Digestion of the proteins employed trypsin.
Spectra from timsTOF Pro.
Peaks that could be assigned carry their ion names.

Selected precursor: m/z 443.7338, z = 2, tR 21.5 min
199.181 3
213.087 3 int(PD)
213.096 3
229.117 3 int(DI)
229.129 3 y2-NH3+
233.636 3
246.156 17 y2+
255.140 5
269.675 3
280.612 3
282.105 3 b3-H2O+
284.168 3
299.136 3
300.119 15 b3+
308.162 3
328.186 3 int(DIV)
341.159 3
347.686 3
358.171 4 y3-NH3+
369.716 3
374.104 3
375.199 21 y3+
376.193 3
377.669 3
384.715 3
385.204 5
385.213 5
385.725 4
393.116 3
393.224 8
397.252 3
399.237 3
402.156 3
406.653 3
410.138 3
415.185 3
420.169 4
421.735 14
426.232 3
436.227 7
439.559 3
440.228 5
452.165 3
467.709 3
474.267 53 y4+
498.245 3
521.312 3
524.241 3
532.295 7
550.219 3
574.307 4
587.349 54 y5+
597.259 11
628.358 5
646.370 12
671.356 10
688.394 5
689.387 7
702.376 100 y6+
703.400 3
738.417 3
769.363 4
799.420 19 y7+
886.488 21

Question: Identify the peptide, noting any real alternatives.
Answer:
* SPDIVEAR (confident)

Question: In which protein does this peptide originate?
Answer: Imidazolonepropionase related amidohydrolase (CCNA_02051, A0A0H3C8U8), residues 183 to 190.

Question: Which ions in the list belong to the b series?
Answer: b3.